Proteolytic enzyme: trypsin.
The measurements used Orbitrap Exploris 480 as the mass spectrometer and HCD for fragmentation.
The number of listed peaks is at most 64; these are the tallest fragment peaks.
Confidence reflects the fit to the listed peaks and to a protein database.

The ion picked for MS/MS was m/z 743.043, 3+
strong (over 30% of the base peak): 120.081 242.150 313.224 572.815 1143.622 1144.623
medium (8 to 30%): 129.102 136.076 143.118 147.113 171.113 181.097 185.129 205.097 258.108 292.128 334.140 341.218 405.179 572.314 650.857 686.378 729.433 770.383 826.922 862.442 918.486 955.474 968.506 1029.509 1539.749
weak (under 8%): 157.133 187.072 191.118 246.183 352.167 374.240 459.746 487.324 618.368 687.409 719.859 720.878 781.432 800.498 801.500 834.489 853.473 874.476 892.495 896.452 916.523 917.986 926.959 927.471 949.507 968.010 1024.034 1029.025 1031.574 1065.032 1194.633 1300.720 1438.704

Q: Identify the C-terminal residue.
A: Lysine (K).

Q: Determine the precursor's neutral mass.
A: 2226.107 Da. Working: subtract the proton mass 1.00728 from the m/z, then multiply by 3.

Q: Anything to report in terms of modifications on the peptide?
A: No modification to report.

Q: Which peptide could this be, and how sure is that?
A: VAFGEALTDEYLHYMIQVK
How sure: 99%

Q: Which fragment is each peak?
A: immonium F 120.08 | y1-H2O 129.10 | immonium Y 136.08 | a2 143.12 | y1 147.11 | b2 171.11 | y2 246.18 | internal GEA 258.11 | internal FGE 334.14 | internal IQV 341.22 | y3 374.24 | internal AFGE 405.18 | y7²⁺ 459.75 | y4 487.32 | y5 618.37 | y11²⁺ 719.86 | y12²⁺ 770.38 | y6 781.43 | y13²⁺ 826.92 | y14²⁺ 862.44 | y7 918.49 | y15²⁺ 926.96 | y16²⁺ 955.47 | y8 1031.57 | y9 1194.63 | y11 1438.70 | y12 1539.75

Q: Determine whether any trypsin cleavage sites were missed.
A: Missed cleavages: none.